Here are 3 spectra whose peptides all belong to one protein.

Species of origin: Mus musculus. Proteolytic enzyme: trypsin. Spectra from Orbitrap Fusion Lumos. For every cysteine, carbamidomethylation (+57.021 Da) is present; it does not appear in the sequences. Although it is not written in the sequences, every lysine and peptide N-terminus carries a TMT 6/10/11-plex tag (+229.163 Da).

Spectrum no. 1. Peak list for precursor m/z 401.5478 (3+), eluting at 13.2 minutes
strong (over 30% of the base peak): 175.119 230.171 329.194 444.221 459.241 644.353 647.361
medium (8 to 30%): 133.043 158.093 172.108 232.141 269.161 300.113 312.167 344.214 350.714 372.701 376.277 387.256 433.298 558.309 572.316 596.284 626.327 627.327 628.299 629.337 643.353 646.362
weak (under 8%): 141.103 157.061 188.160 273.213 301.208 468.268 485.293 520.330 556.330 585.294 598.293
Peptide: NDVCRPGR
How sure: high, 99%
Peak annotations: imm C(cam) = 133.04, y1-NH3 = 158.09, y1 = 175.12, intact tag = 230.17, y2 = 232.14, y3-NH3 = 312.17, y3 = 329.19, b1 = 344.21, y6++ = 372.70, b2 = 459.24, y4-NH3 = 468.27, y4 = 485.29, b3 = 558.31, y5-NH3 = 628.30

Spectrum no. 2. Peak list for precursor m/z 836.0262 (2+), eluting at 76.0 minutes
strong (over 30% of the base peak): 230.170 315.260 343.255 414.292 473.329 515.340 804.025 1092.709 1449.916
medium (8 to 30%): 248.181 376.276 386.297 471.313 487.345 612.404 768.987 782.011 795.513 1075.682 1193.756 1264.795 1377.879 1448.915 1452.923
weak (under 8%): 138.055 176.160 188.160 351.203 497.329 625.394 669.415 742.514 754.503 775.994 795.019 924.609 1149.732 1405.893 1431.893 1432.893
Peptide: LATPGLM[Oxidation]IRPK
How sure: high, 99%
Peak annotations: intact tag = 230.17, a1 = 315.26, b1 = 343.26, y1 = 376.28, a2 = 386.30, b2 = 414.29, y2 = 473.33, a3 = 487.35, b3-H2O = 497.33, b3 = 515.34, b5 = 669.42, y4 = 742.51, parent-CH4SO++ = 804.03, y8-CH4SO = 1092.71, y9-CH4SO = 1193.76, y10-CH4SO = 1264.80

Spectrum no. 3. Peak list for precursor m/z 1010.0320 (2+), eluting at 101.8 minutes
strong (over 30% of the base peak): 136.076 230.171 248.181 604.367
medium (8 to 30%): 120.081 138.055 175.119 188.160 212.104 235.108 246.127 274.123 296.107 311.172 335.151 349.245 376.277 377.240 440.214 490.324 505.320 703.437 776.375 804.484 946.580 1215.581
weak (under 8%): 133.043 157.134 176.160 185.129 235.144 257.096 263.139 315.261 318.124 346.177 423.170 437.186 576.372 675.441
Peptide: FLNVTPNVEVNVECR
How sure: high, 99%
Peak annotations: imm F = 120.08, imm C(cam) = 133.04, y1 = 175.12, intact tag = 230.17, internal PNV = 311.17, y2-NH3 = 318.12, y2 = 335.15, a1 = 349.25, b1 = 377.24, internal PNVE = 440.21, b2 = 490.32, a3 = 576.37, b3 = 604.37, a4 = 675.44, b4 = 703.44, y6 = 776.38, b5 = 804.48, y10 = 1215.58

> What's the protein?
Sodium/potassium-transporting ATPase subunit beta-2 (Atp1b2, P14231).

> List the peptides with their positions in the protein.
LATPGLMIRPK (77-87), NDVCRPGR (126-133), FLNVTPNVEVNVECR (248-262).

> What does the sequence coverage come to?
34 of its 290 residues (12%).